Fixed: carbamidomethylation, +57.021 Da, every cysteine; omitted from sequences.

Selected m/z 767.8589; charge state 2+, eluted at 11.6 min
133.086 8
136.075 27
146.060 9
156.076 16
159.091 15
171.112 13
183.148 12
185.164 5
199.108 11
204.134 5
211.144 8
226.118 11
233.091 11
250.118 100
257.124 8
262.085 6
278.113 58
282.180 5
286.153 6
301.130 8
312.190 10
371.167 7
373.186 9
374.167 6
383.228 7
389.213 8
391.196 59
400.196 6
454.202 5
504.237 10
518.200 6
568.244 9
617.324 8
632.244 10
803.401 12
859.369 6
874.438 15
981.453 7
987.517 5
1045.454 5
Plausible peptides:
1. NYIVWNINM[+15.9949]NTH [very high, 99%]
PTMs: oxidation on M9
Error: -0.1 ppm
Explained intensity: 68%
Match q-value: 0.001
Observed mass: 1533.703 Da
Order not fixed by the main ion series: N1-Y2, N6-I7
Annotation:
mz,ion
136.075,Y immonium
156.076,y1
159.091,W immonium
250.118,a2
257.124,y2
262.085,int. NM[+15.9949]
278.113,b2
286.153,int. VW
301.130,int. WN
371.167,y3
373.186,b3-H2O
374.167,b3-NH3
391.196,b3
400.196,int. VWN
454.202,y4-CH4SO
518.200,y4
568.244,y5-CH4SO
632.244,y5
859.369,y7
981.453,y8-CH4SO
1045.454,y8

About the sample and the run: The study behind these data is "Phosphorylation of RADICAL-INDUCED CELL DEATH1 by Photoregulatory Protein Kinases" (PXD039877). The specimen is from Arabidopsis thaliana. The study asks which kinases phosphorylate the plant transcriptional co-regulator RCD1 and where. Recombinant GST-RCD1 was phosphorylated in vitro by each of four photoregulatory protein kinases (PPK1-4) or left without kinase, and phosphopeptides were mapped by LC-MS/MS; an in vivo immunoprecipitate of RCD1 from Arabidopsis was also analysed. In vitro kinase assay with GST-RCD1 and GST-PPKs; SDS-PAGE, in-gel trypsin digestion, TiO2 phosphopeptide enrichment. Sample details: material: recombinant GST-RCD1 protein; treatment: in vitro kinase assay with GST-PPK4; extract: TiO2 phosphopeptide enrichment. Digest: trypsin. Peptides were fragmented with HCD and the spectra were recorded on Q Exactive HF.